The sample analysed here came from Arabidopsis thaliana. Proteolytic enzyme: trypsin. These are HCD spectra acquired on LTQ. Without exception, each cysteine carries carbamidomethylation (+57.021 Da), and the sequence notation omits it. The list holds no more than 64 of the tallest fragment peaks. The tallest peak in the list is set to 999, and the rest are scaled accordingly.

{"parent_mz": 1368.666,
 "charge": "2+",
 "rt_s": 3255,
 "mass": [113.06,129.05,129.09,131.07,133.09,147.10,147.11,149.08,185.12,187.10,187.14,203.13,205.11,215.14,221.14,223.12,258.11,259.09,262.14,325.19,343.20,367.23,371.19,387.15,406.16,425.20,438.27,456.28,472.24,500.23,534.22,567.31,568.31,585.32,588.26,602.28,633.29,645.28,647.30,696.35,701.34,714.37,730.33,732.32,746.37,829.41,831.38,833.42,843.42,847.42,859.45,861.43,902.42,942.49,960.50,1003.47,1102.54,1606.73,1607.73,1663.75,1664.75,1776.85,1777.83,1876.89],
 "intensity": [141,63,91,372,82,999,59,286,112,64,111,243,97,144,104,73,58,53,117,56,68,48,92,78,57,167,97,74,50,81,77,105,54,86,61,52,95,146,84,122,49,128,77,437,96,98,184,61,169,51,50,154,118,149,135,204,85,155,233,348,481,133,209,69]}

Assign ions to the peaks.
147.11 (y1 +K), 262.14 (y2 +D), 425.20 (y3 +Y), 588.26 (y4 +Y), 645.28 (y5 +G), 732.32 (y6 +S), 831.38 (y7 +V), 902.42 (y8 +A), 1003.47 (y9 +T), 1102.54 (y10 +V), 1606.73 (y14), 1663.75 (y15 +G), 1776.85 (y16 +L), 215.14 (b2 +TL), 456.28 (b5 +LGA), 585.32 (b6 +E), 714.37 (b7 +E), 861.43 (b8 +F), 960.50 (b9 +V), 367.23 (b4-H2O), 438.27 (b5-H2O), 567.31 (b6-H2O), 696.35 (b7-H2O), 843.42 (b8-H2O), 942.49 (b9-H2O), 187.14 (a2), 258.11 (int GAE), 259.09 (int EE), 371.19 (int LGAE), 387.15 (int GAEE), 406.16 (int EEF), 1607.73 (y14 M+1), 1664.75 (y15 M+1)

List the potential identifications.
TLLGAEEFVLGPDEYVTAVSGYYDK (prob. 99%)

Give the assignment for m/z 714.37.
Assignment for m/z 714.37: b7, i.e. the first 7 residues (TLLGAEE), charge 1+.

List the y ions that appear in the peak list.
y1, y2, y3, y4, y5, y6, y7, y8, y9, y10, y14, y15 and y16.